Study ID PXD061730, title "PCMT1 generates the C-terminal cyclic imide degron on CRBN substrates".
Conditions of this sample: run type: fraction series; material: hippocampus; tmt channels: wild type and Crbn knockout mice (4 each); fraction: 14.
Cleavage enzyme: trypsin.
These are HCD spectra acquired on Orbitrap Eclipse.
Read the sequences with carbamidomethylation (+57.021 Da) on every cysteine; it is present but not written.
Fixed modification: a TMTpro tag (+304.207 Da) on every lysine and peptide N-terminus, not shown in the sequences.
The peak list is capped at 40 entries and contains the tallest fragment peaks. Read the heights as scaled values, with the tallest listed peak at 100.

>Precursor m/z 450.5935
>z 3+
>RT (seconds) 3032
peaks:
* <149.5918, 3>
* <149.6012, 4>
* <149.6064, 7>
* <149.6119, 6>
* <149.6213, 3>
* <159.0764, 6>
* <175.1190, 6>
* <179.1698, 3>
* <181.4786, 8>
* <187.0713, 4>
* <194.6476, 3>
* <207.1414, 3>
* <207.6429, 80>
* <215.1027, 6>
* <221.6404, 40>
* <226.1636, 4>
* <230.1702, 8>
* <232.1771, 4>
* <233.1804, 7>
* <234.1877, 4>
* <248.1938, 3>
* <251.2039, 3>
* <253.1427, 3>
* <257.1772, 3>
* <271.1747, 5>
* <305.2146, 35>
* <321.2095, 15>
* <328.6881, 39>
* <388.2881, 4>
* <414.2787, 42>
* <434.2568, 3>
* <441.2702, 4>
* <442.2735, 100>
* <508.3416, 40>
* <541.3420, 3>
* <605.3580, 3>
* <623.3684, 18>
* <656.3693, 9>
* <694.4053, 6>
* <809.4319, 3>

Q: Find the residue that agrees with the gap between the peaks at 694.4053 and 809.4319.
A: Measured gap 115.0266 versus residue mass 115.0269: a match to aspartate (D).

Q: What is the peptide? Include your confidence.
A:
1. HVDAN[Deamidated]GK	confident, 99%

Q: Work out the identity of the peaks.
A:
mz,ion
159.0764,int(DA-CO)
187.0713,int(DA)
215.1027,int(VD)
221.6404,b1++
226.1636,y1++
271.1747,b2++
305.2146,whole tag
328.6881,b3++
414.2787,a1
442.2735,b1
508.3416,y2
541.3420,b2
605.3580,y3-H2O
623.3684,y3
656.3693,b3
694.4053,y4
809.4319,y5

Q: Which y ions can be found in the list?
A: y1, y2, y3, y4 and y5.

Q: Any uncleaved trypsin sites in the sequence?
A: Zero missed sites.